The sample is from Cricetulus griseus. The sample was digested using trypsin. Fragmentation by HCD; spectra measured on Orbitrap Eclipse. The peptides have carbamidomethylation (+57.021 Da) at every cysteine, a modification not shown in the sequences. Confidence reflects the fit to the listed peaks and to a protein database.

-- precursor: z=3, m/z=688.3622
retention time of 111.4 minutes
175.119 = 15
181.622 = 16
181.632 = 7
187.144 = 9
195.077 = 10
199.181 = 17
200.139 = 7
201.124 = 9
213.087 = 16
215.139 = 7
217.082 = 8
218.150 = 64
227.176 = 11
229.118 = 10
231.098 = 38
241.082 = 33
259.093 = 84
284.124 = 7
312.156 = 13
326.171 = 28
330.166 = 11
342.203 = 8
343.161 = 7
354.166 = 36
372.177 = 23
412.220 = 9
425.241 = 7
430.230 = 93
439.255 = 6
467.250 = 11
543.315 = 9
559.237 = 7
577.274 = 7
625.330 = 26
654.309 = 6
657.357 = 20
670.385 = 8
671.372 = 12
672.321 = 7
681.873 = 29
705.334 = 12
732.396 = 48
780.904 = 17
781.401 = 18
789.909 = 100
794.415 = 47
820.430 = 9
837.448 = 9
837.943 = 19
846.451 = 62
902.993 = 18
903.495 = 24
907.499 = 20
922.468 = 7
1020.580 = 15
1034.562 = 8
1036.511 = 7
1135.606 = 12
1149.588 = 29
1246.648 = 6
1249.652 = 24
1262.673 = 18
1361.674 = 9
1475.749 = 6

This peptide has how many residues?
Residues: 18.

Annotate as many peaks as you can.
218.150,y2 +AK
430.230,y4 +PD
543.315,y5 +I
657.357,y6 +N
794.415,y7 +H
907.499,y8 +I
1020.580,y9 +L
1135.606,y10 +D
1249.652,y11 +N
625.330,y11^2+
681.873,y12^2+ +L
732.396,y13^2+ +T
789.909,y14^2+ +D
846.451,y15^2+ +L
902.993,y16^2+ +I
259.093,b2 +EE
372.177,b3 +I
200.139,y2-18
201.124,y2-17
412.220,y4-18
780.904,y14-18^2+
781.401,y14-17^2+
837.448,y15-18^2+
837.943,y15-17^2+
241.082,b2-18
354.166,b3-18
467.250,b4-18
231.098,a2
187.144,int(TL-28)
199.181,int(IL-28)
213.087,int(PD)
215.139,int(TL)
217.082,int(DT)
227.176,int(IL)
229.118,int(LD)
284.124,int(PDA)
312.156,int(LDT-18)
326.171,int(IPD)
330.166,int(LDT)
342.203,int(ILD)
343.161,int(LND)
903.495,y16^2+ iso1

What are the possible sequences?
EEILDTLNDLIHNIPDAK [99%]

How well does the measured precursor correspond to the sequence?
The calculated m/z comes out at 688.3600, for an error of +3.2 ppm.

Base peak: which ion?
m/z: 789.909 | Ion: y14^2+ | Description: the last 14 residues (DTLNDLIHNIPDAK), charge 2+

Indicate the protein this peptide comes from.
Cytoskeleton-associated protein 2 (I79_010080, G3HHJ3), residues 421 to 438; the same sequence is also encoded elsewhere (other genes: 3).

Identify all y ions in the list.
y2, y4, y5, y6, y7, y8, y9, y10, y11, y12, y13, y14, y15 and y16.